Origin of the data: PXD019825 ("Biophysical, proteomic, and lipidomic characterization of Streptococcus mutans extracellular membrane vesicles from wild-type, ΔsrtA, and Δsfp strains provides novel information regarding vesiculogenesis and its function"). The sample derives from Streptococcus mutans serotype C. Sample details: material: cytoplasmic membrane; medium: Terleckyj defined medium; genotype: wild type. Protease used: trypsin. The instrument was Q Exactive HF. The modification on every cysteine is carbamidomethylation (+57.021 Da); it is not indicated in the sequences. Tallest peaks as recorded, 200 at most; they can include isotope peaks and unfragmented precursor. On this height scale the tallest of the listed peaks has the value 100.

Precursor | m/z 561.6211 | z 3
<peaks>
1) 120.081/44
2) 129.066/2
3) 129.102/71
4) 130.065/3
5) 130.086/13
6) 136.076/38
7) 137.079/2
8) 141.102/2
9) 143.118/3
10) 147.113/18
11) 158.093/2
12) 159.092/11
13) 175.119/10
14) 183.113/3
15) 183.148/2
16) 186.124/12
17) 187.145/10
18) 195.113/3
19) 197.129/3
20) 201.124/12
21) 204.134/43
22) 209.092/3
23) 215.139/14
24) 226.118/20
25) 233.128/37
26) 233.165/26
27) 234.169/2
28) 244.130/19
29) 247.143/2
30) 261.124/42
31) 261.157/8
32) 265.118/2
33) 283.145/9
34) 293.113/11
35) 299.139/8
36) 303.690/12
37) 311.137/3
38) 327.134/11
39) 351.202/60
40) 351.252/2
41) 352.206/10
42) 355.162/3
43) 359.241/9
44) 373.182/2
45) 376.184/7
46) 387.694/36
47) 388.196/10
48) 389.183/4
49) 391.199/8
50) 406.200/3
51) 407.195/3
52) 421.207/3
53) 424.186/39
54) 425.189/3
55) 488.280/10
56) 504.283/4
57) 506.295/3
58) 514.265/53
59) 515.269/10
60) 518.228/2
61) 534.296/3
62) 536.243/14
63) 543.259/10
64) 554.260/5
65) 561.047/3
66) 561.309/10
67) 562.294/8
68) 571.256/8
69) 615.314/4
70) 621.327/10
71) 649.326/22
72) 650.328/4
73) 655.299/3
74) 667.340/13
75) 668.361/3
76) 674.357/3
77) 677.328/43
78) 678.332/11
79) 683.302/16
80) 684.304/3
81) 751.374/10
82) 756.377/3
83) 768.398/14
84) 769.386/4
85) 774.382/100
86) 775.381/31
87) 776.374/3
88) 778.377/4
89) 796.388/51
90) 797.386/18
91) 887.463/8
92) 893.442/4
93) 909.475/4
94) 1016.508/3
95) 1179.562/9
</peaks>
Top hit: IFDKYEIPYYFGK
How sure: 0.99
Formula: C85H115N15O21; Theoretical neutral mass: 1681.8392 Da; Mass error: +1.4 ppm; Cleavages seen: 11 of 12; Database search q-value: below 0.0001; Source protein: ATP-dependent helicase/deoxyribonuclease subunit B (rexB, Q8DT75); Protein positions: 345-357
Peaks accounted for:
m/z 774.38: y6
m/z 129.10: y1-H2O
m/z 351.20: y3
m/z 514.27: y4
m/z 796.39: b6
m/z 120.08: imm F
m/z 677.33: y5
m/z 204.13: y2
m/z 261.12: int. PY
m/z 424.19: int. PYY
m/z 136.08: imm Y
m/z 233.13: int. PY-CO
m/z 387.69: y6++
m/z 775.38: y6 iso1
m/z 233.17: a2
m/z 649.33: b5-H2O
m/z 244.13: b4-NH3++
m/z 147.11: y1
m/z 797.39: b6 iso1
m/z 130.09: y1-NH3
m/z 667.34: b5
m/z 186.12: y2-H2O
m/z 327.13: int. YY
m/z 293.11: int. YE
m/z 678.33: y5 iso1
m/z 352.21: y3 iso1
m/z 515.27: y4 iso1
m/z 388.20: y6++ iso1
m/z 283.15: int. YF-CO
m/z 1179.56: y9
m/z 391.20: int. FDK
m/z 261.16: b2
m/z 299.14: int. YY-CO
m/z 571.26: int. PYYF
m/z 887.46: y7
m/z 376.18: b3
m/z 554.26: int. FDKY
m/z 909.48: b7
m/z 650.33: b5-H2O iso1
m/z 778.38: b6-H2O
m/z 504.28: b4
m/z 776.37: y12-H2O++
m/z 534.30: int. KYEI
m/z 407.20: int. DKY
m/z 421.21: int. KYE
m/z 425.19: int. PYY iso1
m/z 1016.51: y8
m/z 311.14: int. YF
m/z 265.12: int. YE-CO
m/z 137.08: imm Y iso1
m/z 234.17: a2 iso1